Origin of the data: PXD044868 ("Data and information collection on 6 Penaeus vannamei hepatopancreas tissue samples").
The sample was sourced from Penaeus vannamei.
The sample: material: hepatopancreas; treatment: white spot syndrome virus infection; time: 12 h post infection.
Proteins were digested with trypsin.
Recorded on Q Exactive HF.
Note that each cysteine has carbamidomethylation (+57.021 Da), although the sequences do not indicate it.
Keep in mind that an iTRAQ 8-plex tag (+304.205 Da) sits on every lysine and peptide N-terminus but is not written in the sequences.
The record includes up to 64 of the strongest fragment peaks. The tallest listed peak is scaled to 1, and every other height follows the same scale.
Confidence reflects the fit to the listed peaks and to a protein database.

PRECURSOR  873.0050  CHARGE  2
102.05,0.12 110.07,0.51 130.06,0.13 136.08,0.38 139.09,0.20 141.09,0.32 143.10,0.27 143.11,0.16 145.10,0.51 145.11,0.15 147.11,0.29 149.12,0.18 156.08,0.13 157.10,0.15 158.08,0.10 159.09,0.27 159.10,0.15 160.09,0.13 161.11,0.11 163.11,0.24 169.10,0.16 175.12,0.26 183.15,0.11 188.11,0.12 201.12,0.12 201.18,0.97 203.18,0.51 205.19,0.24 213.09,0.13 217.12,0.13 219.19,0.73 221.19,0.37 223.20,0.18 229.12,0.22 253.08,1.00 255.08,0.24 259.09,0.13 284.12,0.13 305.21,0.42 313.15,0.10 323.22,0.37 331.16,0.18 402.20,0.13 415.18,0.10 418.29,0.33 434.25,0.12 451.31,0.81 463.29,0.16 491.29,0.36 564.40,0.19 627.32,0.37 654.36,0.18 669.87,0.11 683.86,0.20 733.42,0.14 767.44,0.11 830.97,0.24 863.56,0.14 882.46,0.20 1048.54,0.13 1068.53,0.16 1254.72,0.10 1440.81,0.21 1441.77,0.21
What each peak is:
451.31  y1 +K
564.40  y2 +L
863.56  y5 +GEL
1254.72  y8 +YLD
491.29  b1 +W
654.36  b2 +Y
767.44  b3 +L
882.46  b4 +D
1068.53  b6 +GE
463.29  a1
102.05  imm(E)
136.08  imm(Y)
159.09  imm(W)
Proposed peptide: WYLDGELLK, firm
Precursor error: -3.8 ppm | Share of listed intensity explained: 20% | Cleavages seen: 7 of 8 | From protein: Putative hemicentin-1 isoform X2 (C7M84_007256, A0A3R7MML6) | Location: 533-541 | Protein's organism: Penaeus vannamei